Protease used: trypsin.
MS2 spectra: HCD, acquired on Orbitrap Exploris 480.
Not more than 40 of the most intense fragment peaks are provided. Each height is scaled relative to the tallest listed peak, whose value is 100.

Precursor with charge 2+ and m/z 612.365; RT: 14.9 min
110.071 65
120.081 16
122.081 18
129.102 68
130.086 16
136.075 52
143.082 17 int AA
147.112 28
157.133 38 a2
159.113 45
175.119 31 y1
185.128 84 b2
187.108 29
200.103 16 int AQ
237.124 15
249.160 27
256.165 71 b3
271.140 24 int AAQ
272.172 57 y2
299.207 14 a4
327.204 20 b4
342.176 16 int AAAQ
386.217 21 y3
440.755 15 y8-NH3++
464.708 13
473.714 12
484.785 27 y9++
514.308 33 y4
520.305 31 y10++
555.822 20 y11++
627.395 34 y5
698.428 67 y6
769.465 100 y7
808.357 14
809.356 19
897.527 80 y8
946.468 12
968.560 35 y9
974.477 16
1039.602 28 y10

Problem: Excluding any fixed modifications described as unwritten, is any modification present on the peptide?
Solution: Negative.

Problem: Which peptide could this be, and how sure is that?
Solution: {"LAAAQAAIKNPR": "almost certain"}

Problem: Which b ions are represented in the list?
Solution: b2, b3 and b4.

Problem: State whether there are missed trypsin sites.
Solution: 1 altogether: after K9.

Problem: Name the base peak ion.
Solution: Peak at m/z 769.465, assigned y7: the last 7 residues (AAIKNPR), charge 1+.